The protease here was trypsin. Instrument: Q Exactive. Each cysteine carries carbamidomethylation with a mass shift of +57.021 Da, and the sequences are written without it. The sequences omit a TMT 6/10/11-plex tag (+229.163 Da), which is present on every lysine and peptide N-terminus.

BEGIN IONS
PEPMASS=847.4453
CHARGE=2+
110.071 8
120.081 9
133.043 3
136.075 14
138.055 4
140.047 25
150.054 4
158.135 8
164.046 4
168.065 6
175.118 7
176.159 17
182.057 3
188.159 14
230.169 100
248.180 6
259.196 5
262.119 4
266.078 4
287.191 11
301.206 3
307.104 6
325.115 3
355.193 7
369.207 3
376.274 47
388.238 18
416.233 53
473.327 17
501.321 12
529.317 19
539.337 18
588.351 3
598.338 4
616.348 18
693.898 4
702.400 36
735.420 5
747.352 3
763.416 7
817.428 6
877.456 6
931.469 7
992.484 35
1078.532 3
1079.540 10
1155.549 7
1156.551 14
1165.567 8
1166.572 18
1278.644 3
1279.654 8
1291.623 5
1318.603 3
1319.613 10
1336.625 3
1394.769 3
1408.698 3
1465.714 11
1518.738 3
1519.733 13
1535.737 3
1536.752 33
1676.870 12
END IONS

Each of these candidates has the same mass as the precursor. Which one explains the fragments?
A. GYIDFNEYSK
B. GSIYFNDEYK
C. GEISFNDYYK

GEISFNDYYK, candidate C.

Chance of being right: 0.99
Marked peaks: [(120.08, "imm. F"), (136.08, "imm. Y"), (230.17, "cleaved tag"), (259.20, "a1"), (262.12, "FN internal"), (287.19, "b1"), (376.27, "y1"), (388.24, "a2"), (416.23, "b2"), (501.32, "a3"), (529.32, "b3"), (539.34, "y2"), (588.35, "a4"), (598.34, "b4-H2O"), (616.35, "b4"), (702.40, "y3"), (735.42, "a5"), (763.42, "b5"), (817.43, "y4"), (877.46, "b6"), (931.47, "y5"), (992.48, "b7"), (1078.53, "y6"), (1155.55, "b8"), (1165.57, "y7"), (1278.64, "y8"), (1318.60, "b9")]